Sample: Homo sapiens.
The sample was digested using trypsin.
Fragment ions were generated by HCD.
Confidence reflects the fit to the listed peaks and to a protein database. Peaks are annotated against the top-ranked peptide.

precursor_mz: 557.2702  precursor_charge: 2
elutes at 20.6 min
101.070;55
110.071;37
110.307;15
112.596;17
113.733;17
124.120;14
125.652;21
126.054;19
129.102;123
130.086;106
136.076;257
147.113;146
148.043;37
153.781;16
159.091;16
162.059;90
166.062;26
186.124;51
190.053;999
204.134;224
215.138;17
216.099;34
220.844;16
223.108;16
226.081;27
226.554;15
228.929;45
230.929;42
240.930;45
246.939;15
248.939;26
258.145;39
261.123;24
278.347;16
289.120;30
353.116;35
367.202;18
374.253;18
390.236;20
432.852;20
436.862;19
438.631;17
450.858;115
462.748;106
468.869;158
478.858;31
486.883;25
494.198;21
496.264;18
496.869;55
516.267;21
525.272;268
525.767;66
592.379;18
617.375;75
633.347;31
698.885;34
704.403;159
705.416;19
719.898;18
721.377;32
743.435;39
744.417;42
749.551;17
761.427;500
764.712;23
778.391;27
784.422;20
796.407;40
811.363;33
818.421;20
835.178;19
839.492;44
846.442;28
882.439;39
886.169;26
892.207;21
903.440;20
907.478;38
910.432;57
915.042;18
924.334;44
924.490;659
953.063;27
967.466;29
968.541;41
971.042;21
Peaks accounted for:
129.102,y1-18
130.086,y1-17
136.076,Y immonium
147.113,y1
162.059,a1
186.124,y2-18
190.053,b1
204.134,y2
216.099,internal GSA
289.120,b2-64
353.116,b2
390.236,y4
462.748,y9(2+)
525.272,precursor-64(2+)
617.375,y6
704.403,y7
761.427,y8
924.490,y9
ID: (ac)-M(ox)YGSARSVGK (99%)
Mods: acetylation on the N-terminus and oxidation on M1
Elemental formula: C46H76N14O16S
Theoretical neutral mass: 1112.5284 Da
Intensity explained: 65%
Bonds covered: 7 of 9
From protein: ELKS/Rab6-interacting/CAST family member 1 (ERC1, Q8IUD2)
Residues: 1-10
Species: Homo sapiens
Measured neutral mass: 1112.526 Da
Order taken from the database: A5-R6, S7-V8